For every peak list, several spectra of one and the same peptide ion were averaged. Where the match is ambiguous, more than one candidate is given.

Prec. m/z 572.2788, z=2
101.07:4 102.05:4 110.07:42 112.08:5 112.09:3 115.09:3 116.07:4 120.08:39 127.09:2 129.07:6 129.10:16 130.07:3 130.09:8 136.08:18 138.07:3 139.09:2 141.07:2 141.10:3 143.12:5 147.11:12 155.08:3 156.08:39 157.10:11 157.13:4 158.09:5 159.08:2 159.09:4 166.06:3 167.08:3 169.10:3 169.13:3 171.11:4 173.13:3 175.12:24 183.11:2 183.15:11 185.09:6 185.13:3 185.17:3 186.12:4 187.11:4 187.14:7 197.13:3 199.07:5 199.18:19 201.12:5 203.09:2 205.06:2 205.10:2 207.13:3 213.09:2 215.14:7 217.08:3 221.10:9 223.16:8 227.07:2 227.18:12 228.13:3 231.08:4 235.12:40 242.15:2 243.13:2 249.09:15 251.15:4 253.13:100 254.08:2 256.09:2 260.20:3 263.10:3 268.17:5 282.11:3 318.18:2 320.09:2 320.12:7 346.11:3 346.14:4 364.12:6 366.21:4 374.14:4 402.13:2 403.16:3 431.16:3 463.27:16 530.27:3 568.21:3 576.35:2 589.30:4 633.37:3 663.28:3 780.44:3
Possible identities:
1) M[Oxidation]TDFGLPLPH (prob. 0.99)
Modifications: oxidation on M1
Theoretical neutral mass: 1142.5430 Da
Share of listed intensity explained: 55%
Protein: Imidazole glycerol phosphate synthase subunit HisH (hisH, P60595)
Order not fixed by the main ion series: M1-T2
Fragment assignments: 253.13 is y2 | 110.07 is imm. H | 235.12 is y2-H2O | 120.08 is imm. F | 156.08 is y1 | 463.27 is y4 | 249.09 is b2 | 221.10 is a2 | 320.12 is internal DFG | 185.09 is b2-CH4SO | 364.12 is b3 | 199.07 is internal TD-H2O | 143.12 is internal GL-CO | 268.17 is internal GLP | 231.08 is b2-H2O | 171.11 is internal GL | 366.21 is y3 | 346.11 is b3-H2O | 633.37 is y6 | 263.10 is internal DF | 217.08 is internal TD | 780.44 is y7 | 138.07 is y1-H2O | 663.28 is b6-H2O | 568.21 is b5 | 205.10 is internal FG | 576.35 is y5 | 318.18 is internal FGL

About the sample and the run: The sample was sourced from Escherichia coli. Tandem mass spectra were obtained by HCD.